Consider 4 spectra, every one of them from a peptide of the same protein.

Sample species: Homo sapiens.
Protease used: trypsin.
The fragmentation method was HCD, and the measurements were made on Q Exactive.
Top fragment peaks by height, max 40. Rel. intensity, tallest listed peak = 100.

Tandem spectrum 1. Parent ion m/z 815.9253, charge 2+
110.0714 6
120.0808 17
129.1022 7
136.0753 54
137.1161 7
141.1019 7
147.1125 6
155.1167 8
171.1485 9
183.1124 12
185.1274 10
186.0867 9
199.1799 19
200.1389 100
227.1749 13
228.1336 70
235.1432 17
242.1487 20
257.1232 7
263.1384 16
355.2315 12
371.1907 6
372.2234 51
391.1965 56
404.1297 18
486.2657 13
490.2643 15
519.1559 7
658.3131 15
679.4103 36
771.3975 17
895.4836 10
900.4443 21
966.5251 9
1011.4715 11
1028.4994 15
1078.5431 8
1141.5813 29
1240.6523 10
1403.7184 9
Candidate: NIYVLQELD(cam)NPGAK (90%)
Peak annotations: 129.10 = y1-H2O, 136.08 = Imm-Y, 147.11 = y1, 200.14 = a2, 228.13 = b2, 235.14 = int YV-CO, 242.15 = int LQ, 263.14 = int YV, 371.19 = int LQE, 372.22 = y4, 391.20 = b3, 486.27 = y5, 490.26 = b4, 658.31 = y6, 771.40 = y7, 900.44 = y8, 1011.47 = y9-NH3, 1028.50 = y9, 1141.58 = y10, 1240.65 = y11, 1403.72 = y12

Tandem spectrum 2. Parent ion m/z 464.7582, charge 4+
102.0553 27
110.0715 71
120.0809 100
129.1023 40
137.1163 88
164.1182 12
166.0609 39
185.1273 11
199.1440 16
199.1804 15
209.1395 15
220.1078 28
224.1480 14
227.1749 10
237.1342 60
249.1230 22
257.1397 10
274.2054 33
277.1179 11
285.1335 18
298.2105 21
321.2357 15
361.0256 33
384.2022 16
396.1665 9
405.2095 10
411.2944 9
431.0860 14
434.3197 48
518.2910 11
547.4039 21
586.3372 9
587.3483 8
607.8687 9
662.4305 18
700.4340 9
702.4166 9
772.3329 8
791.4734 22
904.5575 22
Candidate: VHFEESSK(+8)LEDLLR(+10)K(+8) (99%)
Peak annotations: 102.06 = Imm-E, 110.07 = Imm-H, 120.08 = Imm-F, 137.12 = y1-H2O, 199.18 = int LL-CO, 209.14 = a2, 224.15 = int SK(+8), 227.17 = int LL, 237.13 = b2, 249.12 = int FE-CO, 257.14 = int HF-CO, 274.21 = y4^2, 277.12 = int FE, 285.13 = int HF, 321.24 = y2, 384.20 = b3, 434.32 = y3, 547.40 = y4, 607.87 = y10^2, 662.43 = y5, 791.47 = y6, 904.56 = y7

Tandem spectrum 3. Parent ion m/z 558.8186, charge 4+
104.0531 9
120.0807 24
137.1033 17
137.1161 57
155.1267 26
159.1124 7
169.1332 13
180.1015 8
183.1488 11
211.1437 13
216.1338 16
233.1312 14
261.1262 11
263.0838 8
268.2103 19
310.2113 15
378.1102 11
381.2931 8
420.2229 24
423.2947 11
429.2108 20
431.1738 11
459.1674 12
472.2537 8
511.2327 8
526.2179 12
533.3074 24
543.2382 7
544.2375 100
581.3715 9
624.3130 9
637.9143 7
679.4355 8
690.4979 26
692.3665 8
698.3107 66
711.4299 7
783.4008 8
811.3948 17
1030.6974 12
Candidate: R(+10)FDDPGLM(ox)LMGFK(+8)PLVLLK(+8) (98%)
Peak annotations: 104.05 = Imm-M, 120.08 = Imm-F, 137.12 = y1-H2O, 155.13 = y1, 183.15 = int PL-CO, 211.14 = int PL, 233.13 = int LM(ox)-CO, 261.13 = int LM(ox), 268.21 = y2, 310.21 = int PLV, 381.29 = y3, 423.29 = int PLVL, 429.21 = b3, 544.24 = b4, 581.37 = y10^2, 637.91 = y11^2, 679.44 = y12-CH4SO^2, 690.50 = y6, 698.31 = b6, 711.43 = y12^2, 783.40 = a7, 811.39 = b7, 1030.70 = y9

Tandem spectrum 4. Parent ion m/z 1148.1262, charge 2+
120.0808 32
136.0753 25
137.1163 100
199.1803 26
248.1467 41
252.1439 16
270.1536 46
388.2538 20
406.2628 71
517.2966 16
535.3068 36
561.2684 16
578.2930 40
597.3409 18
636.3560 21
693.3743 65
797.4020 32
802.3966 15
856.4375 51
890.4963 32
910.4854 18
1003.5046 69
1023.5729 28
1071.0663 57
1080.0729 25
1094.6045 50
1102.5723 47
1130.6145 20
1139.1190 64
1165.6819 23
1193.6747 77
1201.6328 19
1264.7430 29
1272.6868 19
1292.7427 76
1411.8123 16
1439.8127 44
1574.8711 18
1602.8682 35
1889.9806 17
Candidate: IISSDR(+10)DLLAVVFYGTEK(+8)DK(+8) (99%)
Peak annotations: 120.08 = Imm-F, 136.08 = Imm-Y, 137.12 = y1-H2O, 199.18 = a2, 252.14 = y2-H2O, 270.15 = y2, 388.25 = y3-H2O, 406.26 = y3, 517.30 = y4-H2O, 535.31 = y4, 597.34 = b11^2, 636.36 = y5, 693.37 = y6, 797.40 = b7, 856.44 = y7, 890.50 = y15^2, 910.49 = b8, 1003.50 = y8, 1023.57 = b9, 1071.07 = b19^2, 1094.60 = b10, 1102.57 = y9, 1139.12 = p-H2O^2, 1165.68 = a11, 1193.67 = b11, 1201.63 = y10, 1264.74 = a12, 1272.69 = y11, 1292.74 = b12, 1411.81 = a13, 1439.81 = b13, 1574.87 = a14, 1602.87 = b14, 1889.98 = b17

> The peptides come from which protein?
X-ray repair cross-complementing protein 6 (XRCC6, P12956).

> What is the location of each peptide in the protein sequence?
IISSDRDLLAVVFYGTEKDK (75-94), NIYVLQELDNPGAK (101-114), VHFEESSKLEDLLRK (231-245), RFDDPGLMLMGFKPLVLLK (339-357).

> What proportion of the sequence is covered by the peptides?
68 of 609 residues (11%).